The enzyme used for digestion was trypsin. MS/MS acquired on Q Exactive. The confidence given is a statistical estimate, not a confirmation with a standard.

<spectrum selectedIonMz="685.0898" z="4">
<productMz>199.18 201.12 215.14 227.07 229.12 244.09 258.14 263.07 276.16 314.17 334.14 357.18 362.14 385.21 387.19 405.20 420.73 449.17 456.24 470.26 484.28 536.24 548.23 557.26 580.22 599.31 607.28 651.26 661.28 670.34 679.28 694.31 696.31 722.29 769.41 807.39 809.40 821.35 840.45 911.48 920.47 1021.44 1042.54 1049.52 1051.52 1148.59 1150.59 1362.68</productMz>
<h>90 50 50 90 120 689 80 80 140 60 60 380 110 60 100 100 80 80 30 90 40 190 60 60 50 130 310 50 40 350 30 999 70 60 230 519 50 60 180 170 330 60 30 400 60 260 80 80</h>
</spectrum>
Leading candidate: DQIIEAVSAMSVMDVVELISAMEEK
Conf.: very high, 98%
Mods: none; Error: +1.1 ppm; Intensity explained: 77%; Bonds covered: 16 of 24; Measured neutral mass: 2736.330 Da; Residues the ladder does not order: D1-Q2, S8-M13, D14-V15, E24-K25
Explained peaks: 201.12 IS internal, 227.07 b2-NH3, 229.12 VE internal, 244.09 b2, 258.14 y2-H2O, 276.16 y2, 314.17 IEA internal, 357.18 b3, 387.19 y3-H2O, 405.20 y3, 470.26 b4, 484.28 QIIE internal, 536.24 y4, 599.31 b5, 607.28 y5, 670.34 b6, 694.31 y6, 769.41 b7, 807.39 y7, 920.47 y8, 1049.52 y9, 1148.59 y10, 1362.68 y12